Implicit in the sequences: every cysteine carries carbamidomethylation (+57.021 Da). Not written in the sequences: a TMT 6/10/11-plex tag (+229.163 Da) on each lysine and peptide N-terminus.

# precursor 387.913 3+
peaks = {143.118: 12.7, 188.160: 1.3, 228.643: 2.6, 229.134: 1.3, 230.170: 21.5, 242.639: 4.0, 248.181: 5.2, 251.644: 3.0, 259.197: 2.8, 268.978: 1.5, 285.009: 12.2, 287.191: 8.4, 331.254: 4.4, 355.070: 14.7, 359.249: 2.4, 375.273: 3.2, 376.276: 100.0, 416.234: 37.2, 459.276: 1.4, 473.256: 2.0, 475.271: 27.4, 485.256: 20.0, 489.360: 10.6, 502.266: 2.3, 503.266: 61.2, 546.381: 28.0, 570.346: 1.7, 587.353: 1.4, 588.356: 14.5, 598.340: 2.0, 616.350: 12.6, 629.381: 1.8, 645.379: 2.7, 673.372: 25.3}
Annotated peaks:
230.170 → tag ion
259.197 → a1
287.191 → b1
359.249 → y1-NH3
376.276 → y1
416.234 → b2
475.271 → a3
485.256 → b3-H2O
489.360 → y2
503.266 → b3
546.381 → y3
588.356 → a4
598.340 → b4-H2O
616.350 → b4
645.379 → a5
673.372 → b5
Shortlist:
- GESLGIK, near certain
PTMs: only the fixed ones
Share of listed intensity explained: 83%
Protein's organism: Homo sapiens
Order not shown by the fragments: none

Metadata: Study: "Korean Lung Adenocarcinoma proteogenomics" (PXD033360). Material from Homo sapiens was analysed. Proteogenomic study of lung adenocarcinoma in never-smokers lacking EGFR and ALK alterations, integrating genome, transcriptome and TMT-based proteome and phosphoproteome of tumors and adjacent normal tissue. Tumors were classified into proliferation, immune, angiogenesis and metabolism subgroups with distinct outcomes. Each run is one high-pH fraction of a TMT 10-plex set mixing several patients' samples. Conditions of this sample: material: lung tissue; clinical group: never-smoker lung adenocarcinoma without EGFR or ALK alteration; extract: tryptic peptides, high-pH reversed-phase fraction, global proteome; fraction: 1. The peptides result from digestion with trypsin. The instrument was Q Exactive, and the fragmentation method was HCD.